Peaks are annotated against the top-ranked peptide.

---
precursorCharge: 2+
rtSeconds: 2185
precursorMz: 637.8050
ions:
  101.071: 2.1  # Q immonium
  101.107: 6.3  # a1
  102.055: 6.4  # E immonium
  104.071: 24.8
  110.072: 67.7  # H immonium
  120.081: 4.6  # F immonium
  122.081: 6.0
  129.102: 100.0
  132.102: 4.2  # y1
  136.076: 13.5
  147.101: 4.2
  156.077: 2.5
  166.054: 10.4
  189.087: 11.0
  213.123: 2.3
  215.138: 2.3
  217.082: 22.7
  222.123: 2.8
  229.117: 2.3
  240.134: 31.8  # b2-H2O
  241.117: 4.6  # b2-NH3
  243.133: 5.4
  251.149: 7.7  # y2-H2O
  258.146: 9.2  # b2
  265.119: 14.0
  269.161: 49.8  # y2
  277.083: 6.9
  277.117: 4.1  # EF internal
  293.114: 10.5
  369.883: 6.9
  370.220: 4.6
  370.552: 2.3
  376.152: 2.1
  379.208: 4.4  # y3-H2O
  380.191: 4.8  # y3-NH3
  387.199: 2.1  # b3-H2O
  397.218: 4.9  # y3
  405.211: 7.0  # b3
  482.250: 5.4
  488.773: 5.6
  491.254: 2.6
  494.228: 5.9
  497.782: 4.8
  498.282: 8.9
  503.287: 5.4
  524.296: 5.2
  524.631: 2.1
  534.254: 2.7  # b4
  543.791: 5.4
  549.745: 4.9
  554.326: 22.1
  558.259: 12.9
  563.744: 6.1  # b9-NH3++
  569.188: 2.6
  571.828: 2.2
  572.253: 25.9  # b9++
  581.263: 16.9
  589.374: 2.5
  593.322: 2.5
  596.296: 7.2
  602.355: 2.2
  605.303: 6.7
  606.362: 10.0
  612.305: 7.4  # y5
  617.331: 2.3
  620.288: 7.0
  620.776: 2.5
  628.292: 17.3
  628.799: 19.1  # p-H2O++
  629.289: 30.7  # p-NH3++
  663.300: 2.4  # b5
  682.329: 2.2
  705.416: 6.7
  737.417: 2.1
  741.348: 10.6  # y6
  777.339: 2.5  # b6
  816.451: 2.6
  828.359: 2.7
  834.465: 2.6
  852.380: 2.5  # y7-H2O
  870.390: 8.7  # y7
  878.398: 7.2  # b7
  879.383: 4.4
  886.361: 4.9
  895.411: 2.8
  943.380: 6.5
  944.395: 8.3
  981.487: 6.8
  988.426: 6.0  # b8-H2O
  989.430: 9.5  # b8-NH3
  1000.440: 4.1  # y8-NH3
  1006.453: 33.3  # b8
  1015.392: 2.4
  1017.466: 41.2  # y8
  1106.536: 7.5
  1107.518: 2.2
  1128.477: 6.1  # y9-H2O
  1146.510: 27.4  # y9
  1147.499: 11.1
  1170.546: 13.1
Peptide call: KEFEENTQHL
Est. probability: 99%
Mods: none; Formula: C55H83N15O20; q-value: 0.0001; Source protein: Transmembrane protein 131-like (TMEM131L, A2VDJ0); Residues the ladder does not order: none

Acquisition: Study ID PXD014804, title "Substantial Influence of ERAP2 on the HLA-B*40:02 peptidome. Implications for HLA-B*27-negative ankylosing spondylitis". Species sampled: Homo sapiens. Experimental condition: strain: HMy2.C1R transfected with HLA-B*40:02; material: B lymphoblastoid cells; extract: HLA class I-bound peptides (W6/32 immunoaffinity, acid elution). The workflow contained no protease digestion step. The fragmentation method was HCD, and the measurements were made on Q Exactive.